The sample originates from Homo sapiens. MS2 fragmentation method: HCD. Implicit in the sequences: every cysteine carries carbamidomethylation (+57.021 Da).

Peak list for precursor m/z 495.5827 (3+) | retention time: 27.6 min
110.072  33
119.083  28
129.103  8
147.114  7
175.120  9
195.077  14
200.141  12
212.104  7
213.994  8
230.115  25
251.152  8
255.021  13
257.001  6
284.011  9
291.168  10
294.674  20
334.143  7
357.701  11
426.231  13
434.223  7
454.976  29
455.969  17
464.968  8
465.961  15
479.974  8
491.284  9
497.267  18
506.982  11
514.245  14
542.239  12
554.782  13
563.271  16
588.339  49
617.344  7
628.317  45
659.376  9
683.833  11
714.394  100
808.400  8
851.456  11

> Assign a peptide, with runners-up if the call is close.
TQFDAAHPTNVQR, firm

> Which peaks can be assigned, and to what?
714.394 y6, 628.317 y11^2, 110.072 H immonium, 230.115 b2, 497.267 y9^2, 426.231 y7^2, 554.782 y10^2, 357.701 y6^2, 683.833 y12-NH3^2, 851.456 y7, 175.120 y1, 334.143 int(FDA), 617.344 y5, 212.104 b2-H2O

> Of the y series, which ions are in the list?
y1, y5, y6, y7, y9, y10 and y11.

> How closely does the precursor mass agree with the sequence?
m/z calculated: 495.5795. Resulting error: +6.4 ppm.

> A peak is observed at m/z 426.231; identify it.
At m/z 426.231: y7^2, corresponding to the last 7 residues (HPTNVQR), charge 2+.

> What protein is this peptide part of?
Catenin beta-1 (CTNNB1, P35222), residues 112 to 124.